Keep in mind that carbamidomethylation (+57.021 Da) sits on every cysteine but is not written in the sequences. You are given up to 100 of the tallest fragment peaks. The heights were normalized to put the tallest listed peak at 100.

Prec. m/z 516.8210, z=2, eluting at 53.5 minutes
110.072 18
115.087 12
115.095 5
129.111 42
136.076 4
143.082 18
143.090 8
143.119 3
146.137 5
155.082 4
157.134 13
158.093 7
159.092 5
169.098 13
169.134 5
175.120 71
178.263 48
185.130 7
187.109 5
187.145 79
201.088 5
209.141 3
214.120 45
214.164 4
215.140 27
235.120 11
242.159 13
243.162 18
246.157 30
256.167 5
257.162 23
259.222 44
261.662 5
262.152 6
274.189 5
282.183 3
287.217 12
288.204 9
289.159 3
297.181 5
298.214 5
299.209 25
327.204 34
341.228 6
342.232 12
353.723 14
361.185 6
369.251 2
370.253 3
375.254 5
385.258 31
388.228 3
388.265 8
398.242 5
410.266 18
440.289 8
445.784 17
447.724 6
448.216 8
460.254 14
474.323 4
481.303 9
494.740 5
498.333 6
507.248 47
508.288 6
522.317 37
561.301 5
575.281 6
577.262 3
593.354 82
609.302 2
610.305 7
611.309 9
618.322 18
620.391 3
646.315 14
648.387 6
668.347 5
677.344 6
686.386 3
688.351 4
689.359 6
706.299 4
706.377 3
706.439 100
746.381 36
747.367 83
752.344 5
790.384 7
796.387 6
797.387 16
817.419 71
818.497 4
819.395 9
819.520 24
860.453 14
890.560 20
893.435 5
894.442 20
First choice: AAAIIAHPLR [0.99]
Chemical formula: C47H81N15O11; Theoretical neutral mass: 1031.6240 Da; Share of listed intensity explained: 39%; Protein's organism: Rhizobium etli; Neutral mass: 1031.627 Da
Explained peaks: imm(H) 110.072; a(2) 115.087; b(2) 143.082; y(1)-NH3 158.093; y(1) 175.120; b(3) 214.120; int AAI 256.167; y(2) 288.204; y(5)(2+) 297.181; int AII 298.214; a(4) 299.209; b(4) 327.204; y(6)(2+) 353.723; int AAII 369.251; y(3) 385.258; y(7)(2+) 410.266; b(5) 440.289; y(8)(2+) 445.784; y(9)(2+) 481.303; y(4) 522.317; y(5) 593.354; a(7) 620.391; b(7) 648.387; y(6) 706.439; y(7) 819.520; y(8) 890.560

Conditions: The sample was obtained from Rhizobium etli CFN 42. Experimental condition: strain: CFN42; material: bacteroids from root nodules; setting: symbiosis with Phaseolus vulgaris; time: 18 days post-inoculation. The enzyme used for digestion was trypsin. The peptide ions were fragmented by HCD; the mass spectrometer was LTQ.